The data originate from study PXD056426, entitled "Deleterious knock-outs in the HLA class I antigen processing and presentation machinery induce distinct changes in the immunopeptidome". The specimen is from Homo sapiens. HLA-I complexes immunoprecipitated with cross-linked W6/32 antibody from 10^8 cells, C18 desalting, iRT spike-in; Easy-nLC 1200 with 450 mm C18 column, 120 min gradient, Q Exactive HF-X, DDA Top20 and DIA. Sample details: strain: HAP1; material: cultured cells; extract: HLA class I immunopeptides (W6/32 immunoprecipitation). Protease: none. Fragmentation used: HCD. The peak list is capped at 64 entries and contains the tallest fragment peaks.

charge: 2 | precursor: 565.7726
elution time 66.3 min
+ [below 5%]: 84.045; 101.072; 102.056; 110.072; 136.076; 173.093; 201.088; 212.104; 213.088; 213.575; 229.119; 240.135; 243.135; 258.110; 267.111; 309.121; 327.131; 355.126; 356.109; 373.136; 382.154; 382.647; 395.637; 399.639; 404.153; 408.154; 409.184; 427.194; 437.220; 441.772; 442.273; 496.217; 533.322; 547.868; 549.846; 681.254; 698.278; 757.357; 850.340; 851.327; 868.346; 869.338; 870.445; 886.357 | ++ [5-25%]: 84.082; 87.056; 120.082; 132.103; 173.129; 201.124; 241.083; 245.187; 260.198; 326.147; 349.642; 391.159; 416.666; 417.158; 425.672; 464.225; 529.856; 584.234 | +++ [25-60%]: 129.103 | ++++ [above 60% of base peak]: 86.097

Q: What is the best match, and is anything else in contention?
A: QEDPNNTSLL
Est. probability: 0.99

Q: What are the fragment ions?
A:
| m/z | ion |
|---|---|
| 132.103 | y1 |
| 245.187 | y2 |
| 258.110 | b2 |
| 373.136 | b3 |
| 584.234 | b5 |
| 698.278 | b6 |
| 886.357 | b8 |
| 241.083 | b2-NH3 |
| 355.126 | b3-H2O |
| 356.109 | b3-NH3 |
| 681.254 | b6-NH3 |
| 868.346 | b8-H2O |
| 869.338 | b8-NH3 |
| 101.072 | a1 |
| 173.129 | internal SL-CO |
| 201.124 | internal SL |
| 212.104 | internal PN |
| 213.088 | internal DP |
| 326.147 | internal PNN |
| 327.131 | internal DPN |
| 427.194 | internal PNNT |
| 84.045 | imm(E-H2O) |
| 86.097 | imm(L/I) |
| 87.056 | imm(N) |
| 102.056 | imm(E) |

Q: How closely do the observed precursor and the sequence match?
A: Calculated m/z 565.7698 implies an error of +4.9 ppm.

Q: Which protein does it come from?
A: Nipped-B-like protein (NIPBL, Q6KC79), residues 2125 to 2134.

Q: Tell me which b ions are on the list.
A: b2, b3, b5, b6 and b8.

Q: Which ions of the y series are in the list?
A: y1 and y2.